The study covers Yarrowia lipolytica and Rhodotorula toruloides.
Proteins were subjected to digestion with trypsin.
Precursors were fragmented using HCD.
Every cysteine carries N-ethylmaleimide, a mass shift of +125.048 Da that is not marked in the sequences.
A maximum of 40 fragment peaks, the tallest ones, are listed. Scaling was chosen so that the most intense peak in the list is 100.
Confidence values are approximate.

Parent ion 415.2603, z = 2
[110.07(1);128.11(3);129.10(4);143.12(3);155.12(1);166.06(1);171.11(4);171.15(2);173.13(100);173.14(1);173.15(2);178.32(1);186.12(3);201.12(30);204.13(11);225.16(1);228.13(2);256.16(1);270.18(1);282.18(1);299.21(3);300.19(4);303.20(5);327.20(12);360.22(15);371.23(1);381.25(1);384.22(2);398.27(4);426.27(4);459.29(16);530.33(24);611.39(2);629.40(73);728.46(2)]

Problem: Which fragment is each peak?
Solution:
- y1-H2O, 129.10
- internal-VA-CO, 143.12
- internal-VA, 171.11
- a2, 173.13
- y2-H2O, 186.12
- b2, 201.12
- y2, 204.13
- internal-AVG, 228.13
- internal-VGV, 256.16
- internal-VVA, 270.18
- b3-H2O, 282.18
- b3, 300.19
- y3, 303.20
- internal-VAVG, 327.20
- y4, 360.22
- b4, 371.23
- y5, 459.29
- y6, 530.33
- y7, 629.40
- y8, 728.46

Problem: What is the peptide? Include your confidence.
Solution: TVVAVGVGK
Conf.: confident
Other candidates: none close

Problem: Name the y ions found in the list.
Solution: y2, y3, y4, y5, y6, y7 and y8.